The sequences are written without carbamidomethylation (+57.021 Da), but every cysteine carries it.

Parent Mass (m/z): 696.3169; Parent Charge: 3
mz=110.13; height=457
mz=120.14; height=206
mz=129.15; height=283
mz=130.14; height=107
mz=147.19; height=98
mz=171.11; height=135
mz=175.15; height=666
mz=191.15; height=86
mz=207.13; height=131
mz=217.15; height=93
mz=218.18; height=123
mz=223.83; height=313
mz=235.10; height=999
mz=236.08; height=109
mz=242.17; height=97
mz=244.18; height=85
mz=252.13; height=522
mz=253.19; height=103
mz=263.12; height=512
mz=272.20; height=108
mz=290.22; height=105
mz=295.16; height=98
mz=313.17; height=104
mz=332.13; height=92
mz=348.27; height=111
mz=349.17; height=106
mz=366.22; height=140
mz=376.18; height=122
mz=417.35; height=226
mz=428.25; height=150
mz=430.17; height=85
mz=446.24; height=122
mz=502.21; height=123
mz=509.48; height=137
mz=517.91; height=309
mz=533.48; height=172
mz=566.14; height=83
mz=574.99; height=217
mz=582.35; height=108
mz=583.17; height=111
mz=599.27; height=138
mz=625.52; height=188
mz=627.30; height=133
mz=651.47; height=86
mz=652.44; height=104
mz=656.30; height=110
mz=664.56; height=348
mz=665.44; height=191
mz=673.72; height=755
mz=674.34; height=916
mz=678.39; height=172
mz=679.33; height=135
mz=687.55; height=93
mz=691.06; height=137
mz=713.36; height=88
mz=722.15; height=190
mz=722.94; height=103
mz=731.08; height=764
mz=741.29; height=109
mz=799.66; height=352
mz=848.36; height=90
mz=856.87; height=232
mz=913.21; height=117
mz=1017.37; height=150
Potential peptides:
1) DFLNHNPTNPSW(diox)ADRDR 80%
Observed mass: 2085.929 Da
Annotated peaks:
110.13 Imm-H
120.14 Imm-F
175.15 y_1
223.83 y_3^2
235.10 a_2
263.12 b_2
290.22 y_2
348.27 a_3
376.18 b_3
428.25 y_3-18
446.24 y_3
517.91 y_8^2
533.48 y_13^3
574.99 y_9^2
625.52 y_10^2
627.30 b_5
673.72 y_11^2
731.08 y_12^2
741.29 b_6
799.66 y_13^2
856.87 y_14^2
913.21 y_15^2

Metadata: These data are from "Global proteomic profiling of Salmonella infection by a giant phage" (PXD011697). Sample from Salmonella phage SPN3US. The sample: material: cells; medium: M9CA medium with glucose. Protein digestion was performed with trypsin. Source instrument: Orbitrap Fusion Lumos. Expect fragment mass errors of up to 0.5 m/z.